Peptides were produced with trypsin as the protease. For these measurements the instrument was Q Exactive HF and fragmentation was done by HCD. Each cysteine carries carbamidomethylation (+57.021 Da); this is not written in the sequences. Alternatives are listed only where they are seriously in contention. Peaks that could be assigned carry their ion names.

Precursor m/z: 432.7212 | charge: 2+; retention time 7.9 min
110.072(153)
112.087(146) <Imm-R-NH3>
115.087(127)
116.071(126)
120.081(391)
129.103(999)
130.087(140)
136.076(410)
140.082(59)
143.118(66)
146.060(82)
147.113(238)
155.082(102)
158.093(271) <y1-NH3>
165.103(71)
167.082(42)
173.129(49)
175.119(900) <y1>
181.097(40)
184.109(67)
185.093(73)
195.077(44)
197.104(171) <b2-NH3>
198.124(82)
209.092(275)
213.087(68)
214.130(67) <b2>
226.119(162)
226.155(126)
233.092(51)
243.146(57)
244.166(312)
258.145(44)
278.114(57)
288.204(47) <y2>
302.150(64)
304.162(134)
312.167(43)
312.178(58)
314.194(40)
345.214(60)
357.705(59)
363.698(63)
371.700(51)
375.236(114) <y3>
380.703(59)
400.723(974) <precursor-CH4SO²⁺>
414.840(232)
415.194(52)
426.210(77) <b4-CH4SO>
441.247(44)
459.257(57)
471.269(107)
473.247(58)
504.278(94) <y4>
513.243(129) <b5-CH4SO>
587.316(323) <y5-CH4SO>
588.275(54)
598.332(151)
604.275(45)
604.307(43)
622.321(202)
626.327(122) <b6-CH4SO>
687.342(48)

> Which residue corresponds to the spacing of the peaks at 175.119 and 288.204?
It works out to 113.085, which fits leucine or isoleucine (L/I) (residue mass 113.084).

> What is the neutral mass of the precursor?
863.428 Da, the result of (m/z minus 1.00728) times 2.

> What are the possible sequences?
GRM[+15.9949]ESIR
Conf.: 99%
Could also be: none in contention

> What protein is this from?
Glutathione S-transferase A4 (Gsta4, P24472), residues 14 to 20.

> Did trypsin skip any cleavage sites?
The count is 1, after R2.

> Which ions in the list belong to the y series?
y1, y2, y3 and y4.